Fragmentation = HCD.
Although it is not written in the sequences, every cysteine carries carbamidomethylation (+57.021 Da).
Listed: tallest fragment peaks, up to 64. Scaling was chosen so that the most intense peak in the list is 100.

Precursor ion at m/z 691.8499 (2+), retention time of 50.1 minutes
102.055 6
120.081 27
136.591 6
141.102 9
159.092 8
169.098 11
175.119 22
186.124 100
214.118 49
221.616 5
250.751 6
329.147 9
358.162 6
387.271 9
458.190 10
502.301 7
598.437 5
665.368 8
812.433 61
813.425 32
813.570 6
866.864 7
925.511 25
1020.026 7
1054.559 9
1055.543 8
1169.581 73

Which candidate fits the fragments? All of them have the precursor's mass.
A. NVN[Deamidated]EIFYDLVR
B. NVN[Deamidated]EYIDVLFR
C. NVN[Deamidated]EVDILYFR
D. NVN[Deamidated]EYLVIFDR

A, i.e. NVN[Deamidated]EIFYDLVR. The number of matched b and y ions is 11 for A, 7 for B, 7 for C and 7 for D.

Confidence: 99%
Peak annotations: {"102.055": "E immonium", "120.081": "F immonium", "175.119": "y1", "186.124": "a2", "214.118": "b2", "329.147": "b3", "358.162": "int(N[Deamidated]EI)", "387.271": "y3", "458.190": "b4", "502.301": "y4", "665.368": "y5", "812.433": "y6", "925.511": "y7", "1054.559": "y8", "1169.581": "y9"}